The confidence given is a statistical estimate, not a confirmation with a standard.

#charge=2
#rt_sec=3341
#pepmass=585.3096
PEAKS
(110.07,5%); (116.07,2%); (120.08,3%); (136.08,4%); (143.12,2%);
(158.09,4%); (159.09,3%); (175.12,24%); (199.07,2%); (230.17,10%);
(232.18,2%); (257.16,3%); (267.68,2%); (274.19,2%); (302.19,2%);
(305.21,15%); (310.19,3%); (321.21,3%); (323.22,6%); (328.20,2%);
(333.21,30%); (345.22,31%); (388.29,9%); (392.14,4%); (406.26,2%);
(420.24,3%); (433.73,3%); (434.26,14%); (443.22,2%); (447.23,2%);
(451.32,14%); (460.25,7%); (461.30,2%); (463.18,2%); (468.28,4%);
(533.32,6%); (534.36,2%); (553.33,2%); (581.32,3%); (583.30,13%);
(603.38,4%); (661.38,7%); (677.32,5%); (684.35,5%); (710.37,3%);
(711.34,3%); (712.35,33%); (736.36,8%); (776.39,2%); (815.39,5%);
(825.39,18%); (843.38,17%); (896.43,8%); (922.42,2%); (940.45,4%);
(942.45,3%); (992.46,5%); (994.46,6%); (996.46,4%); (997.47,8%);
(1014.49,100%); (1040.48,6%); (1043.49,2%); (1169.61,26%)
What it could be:
1) (+304.21)-EFEDAVR, firm, 99%
Formula: C45[13C]7H81N11[15N]2O17
Error: -0.2 ppm
Protein: ER degradation-enhancing alpha-mannosidase-like protein 3 (Edem3, Q2HXL6)
Location: 123-129
Neutral mass: 1168.605 Da
Order taken from the database: none
Peak identities:
| m/z | ion |
|---|---|
| 120.08 | immonium F |
| 158.09 | y1-17 |
| 175.12 | y1 |
| 257.16 | y2-17 |
| 274.19 | y2 |
| 305.21 | tag ion |
| 328.20 | y3-17 |
| 345.22 | y3 |
| 392.14 | FED internal |
| 406.26 | a1 |
| 434.26 | b1 |
| 443.22 | y4-17 |
| 460.25 | y4 |
| 463.18 | FEDA internal |
| 553.33 | a2 |
| 581.32 | b2 |
| 710.37 | b3 |
| 736.36 | y6 |
| 825.39 | b4 |
| 896.43 | b5 |
| 1169.61 | parent |

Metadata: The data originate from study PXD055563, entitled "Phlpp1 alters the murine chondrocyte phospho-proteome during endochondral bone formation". Sample: Mus musculus. Sample details: material: chondrocytes; extract: total protein (unenriched); fraction: 10. Digestion was done with trypsin. MS/MS acquired on Orbitrap Fusion Lumos.